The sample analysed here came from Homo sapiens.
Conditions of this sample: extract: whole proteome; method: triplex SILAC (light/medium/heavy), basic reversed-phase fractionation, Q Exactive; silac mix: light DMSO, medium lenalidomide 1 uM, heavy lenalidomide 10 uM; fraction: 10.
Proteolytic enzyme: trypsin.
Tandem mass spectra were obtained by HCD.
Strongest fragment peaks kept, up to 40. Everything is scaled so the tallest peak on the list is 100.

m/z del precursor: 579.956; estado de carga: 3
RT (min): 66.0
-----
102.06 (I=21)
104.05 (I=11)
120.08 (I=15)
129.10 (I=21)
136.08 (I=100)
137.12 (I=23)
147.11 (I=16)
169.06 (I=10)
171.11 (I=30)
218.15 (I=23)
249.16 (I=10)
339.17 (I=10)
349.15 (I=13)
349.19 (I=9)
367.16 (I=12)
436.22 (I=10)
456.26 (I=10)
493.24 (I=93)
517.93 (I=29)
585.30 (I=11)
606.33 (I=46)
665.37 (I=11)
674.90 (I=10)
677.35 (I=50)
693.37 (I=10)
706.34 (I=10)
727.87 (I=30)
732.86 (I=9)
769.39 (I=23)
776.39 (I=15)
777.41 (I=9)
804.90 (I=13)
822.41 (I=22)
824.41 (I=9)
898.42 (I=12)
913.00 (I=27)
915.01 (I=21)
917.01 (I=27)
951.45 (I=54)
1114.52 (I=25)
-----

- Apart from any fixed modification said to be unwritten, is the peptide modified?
  No, there is none to report.

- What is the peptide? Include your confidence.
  {"EGPTGRLEEYLGSMAK": "99%"}

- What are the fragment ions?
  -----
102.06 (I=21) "a1+"
104.05 (I=11) "immonium M"
120.08 (I=15) "?"
129.10 (I=21) "y1-H2O+"
136.08 (I=100) "immonium Y"
137.12 (I=23) "?"
147.11 (I=16) "y1+"
169.06 (I=10) "b2-H2O+"
171.11 (I=30) "int. LG"
218.15 (I=23) "y2+"
249.16 (I=10) "?"
339.17 (I=10) "?"
349.15 (I=13) "?"
349.19 (I=9) "y3+"
367.16 (I=12) "b4-H2O+"
436.22 (I=10) "y4+"
456.26 (I=10) "int. GRLE"
493.24 (I=93) "y5+"
517.93 (I=29) "y14+++"
585.30 (I=11) "?"
606.33 (I=46) "y6+"
665.37 (I=11) "?"
674.90 (I=10) "?"
677.35 (I=50) "y12++"
693.37 (I=10) "b7-H2O+"
706.34 (I=10) "?"
727.87 (I=30) "y13++"
732.86 (I=9) "?"
769.39 (I=23) "y7+"
776.39 (I=15) "y14++"
777.41 (I=9) "?"
804.90 (I=13) "y15++"
822.41 (I=22) "b8-H2O+"
824.41 (I=9) "?"
898.42 (I=12) "y8+"
913.00 (I=27) "?"
915.01 (I=21) "?"
917.01 (I=27) "?"
951.45 (I=54) "b9-H2O+"
1114.52 (I=25) "b10-H2O+"
-----